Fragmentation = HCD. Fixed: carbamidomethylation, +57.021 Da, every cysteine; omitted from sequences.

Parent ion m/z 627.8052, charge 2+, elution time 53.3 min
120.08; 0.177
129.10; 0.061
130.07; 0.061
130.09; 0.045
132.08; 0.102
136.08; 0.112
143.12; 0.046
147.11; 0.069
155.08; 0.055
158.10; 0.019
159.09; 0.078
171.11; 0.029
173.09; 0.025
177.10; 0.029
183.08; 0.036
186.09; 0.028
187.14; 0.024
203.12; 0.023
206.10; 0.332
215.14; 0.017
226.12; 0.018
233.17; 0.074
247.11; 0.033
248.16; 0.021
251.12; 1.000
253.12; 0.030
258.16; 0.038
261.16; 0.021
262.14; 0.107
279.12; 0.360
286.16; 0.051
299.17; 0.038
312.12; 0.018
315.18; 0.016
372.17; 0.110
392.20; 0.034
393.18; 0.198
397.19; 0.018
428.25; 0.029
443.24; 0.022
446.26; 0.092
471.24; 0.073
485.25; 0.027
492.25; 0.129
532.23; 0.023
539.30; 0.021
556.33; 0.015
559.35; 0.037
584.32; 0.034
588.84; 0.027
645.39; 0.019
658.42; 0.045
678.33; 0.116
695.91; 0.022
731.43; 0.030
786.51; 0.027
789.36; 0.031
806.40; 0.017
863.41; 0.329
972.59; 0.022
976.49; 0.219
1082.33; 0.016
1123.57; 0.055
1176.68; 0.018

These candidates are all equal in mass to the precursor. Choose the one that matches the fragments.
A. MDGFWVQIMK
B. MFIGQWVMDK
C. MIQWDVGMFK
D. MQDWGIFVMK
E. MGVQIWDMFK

B fits best. Per candidate, the matched b and y ions number 2 for A, 10 for B, 2 for C, 2 for D and 2 for E.

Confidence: confident
Ion assignments: 251.12 [a(2)]; 279.12 [b(2)]; 863.41 [y(7)]; 976.49 [y(8)]; 393.18 [y(3)]; 120.08 [immonium F]; 492.25 [y(4)]; 678.33 [y(5)]; 372.17 [int. GQW]; 262.14 [y(2)]; 159.09 [immonium W]; 233.17 [int. FI-28]; 471.24 [int. GQWV]; 147.11 [y(1)]; 129.10 [y(1)-18]; 1123.57 [y(9)]; 286.16 [int. WV]; 143.12 [int. IG-28]; 130.09 [y(1)-17]; 299.17 [int. IGQ]; 258.16 [int. WV-28]; 392.20 [b(3)]; 789.36 [y(6)-17]; 171.11 [int. IG]; 186.09 [int. GQ]; 485.25 [int. IGQW]; 261.16 [int. FI]